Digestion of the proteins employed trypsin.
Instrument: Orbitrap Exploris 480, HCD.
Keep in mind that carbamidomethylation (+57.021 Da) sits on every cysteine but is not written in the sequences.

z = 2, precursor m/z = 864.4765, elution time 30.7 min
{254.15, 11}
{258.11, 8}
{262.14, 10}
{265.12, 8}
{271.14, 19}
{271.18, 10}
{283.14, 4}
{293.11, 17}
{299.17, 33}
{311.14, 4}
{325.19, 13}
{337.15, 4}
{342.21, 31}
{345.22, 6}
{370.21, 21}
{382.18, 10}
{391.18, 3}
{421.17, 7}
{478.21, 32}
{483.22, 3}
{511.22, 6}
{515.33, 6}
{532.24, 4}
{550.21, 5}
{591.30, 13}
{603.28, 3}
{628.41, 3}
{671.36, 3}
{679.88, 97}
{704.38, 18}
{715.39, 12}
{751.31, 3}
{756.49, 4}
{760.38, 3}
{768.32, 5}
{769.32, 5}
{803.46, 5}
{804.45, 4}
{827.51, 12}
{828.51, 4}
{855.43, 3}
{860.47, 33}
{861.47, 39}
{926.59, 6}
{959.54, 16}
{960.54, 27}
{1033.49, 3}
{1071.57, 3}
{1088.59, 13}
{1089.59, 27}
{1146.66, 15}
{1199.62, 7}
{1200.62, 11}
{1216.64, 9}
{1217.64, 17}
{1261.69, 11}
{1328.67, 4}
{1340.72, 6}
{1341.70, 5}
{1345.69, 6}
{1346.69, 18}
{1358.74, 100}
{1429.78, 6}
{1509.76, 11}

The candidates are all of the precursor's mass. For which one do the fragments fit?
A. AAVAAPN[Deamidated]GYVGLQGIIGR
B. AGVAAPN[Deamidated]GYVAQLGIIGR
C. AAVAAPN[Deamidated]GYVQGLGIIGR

B, that is, AGVAAPN[Deamidated]GYVAQLGIIGR.

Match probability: 99%
Interpreted peaks: 345.22 y3, 515.33 y5, 628.41 y6, 827.51 y8, 926.59 y9, 1146.66 y11, 1261.69 y12, 1358.74 y13, 679.88 y13^2+, 1429.78 y14, 715.39 y14^2+, 299.17 b4, 370.21 b5, 671.36 y13-NH3^2+, 271.18 a4, 342.21 a5, 532.24 internal PN[Deamidated]GYV, 603.28 internal PN[Deamidated]GYVA